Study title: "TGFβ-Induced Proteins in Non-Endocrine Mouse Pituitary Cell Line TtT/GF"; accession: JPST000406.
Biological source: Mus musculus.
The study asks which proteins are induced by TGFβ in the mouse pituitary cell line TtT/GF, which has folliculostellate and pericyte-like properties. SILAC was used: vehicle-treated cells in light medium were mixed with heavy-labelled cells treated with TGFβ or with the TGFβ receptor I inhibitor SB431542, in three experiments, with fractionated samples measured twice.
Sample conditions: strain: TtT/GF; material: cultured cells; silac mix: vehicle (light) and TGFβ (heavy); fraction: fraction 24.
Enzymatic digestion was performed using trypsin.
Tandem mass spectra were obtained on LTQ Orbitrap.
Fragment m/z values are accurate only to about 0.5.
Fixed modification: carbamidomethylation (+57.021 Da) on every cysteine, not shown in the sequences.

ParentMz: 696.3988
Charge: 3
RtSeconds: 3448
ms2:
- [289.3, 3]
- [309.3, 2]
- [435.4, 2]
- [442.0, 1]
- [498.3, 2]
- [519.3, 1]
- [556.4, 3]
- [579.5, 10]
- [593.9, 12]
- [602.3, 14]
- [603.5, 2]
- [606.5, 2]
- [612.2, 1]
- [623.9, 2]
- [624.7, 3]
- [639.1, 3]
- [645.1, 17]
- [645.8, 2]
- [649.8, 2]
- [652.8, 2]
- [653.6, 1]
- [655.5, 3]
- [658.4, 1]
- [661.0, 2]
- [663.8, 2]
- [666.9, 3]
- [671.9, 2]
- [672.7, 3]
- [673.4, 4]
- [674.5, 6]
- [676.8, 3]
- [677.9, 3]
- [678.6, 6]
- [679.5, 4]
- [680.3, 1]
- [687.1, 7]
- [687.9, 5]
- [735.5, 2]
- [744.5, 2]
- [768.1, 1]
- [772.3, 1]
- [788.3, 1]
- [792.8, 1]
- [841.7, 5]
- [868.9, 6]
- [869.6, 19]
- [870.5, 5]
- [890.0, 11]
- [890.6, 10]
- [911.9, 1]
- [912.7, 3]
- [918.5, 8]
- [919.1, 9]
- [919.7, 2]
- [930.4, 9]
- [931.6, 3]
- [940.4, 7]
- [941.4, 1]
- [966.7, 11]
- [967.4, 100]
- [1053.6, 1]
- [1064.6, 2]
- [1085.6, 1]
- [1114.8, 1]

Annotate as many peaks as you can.
602.3 is y6 | 869.6 is y9 | 435.4 is y9++ | 579.5 is y12++ | 672.7 is y14++ | 841.7 is y18++ | 890.0 is y19++ | 593.9 is y19+++ | 918.5 is y20++ | 967.4 is y21++ | 645.1 is y21+++ | 309.3 is b4 | 673.4 is b8 | 930.4 is b11 | 687.1 is b16++ | 655.5 is b8-H2O | 603.5 is y6 iso1 | 870.5 is y9 iso1 | 931.6 is b11 iso1

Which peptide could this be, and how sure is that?
GPPGPPGLAGEPGK(+6)PGIPGLPGR(+6)
Chance of being right: 0.99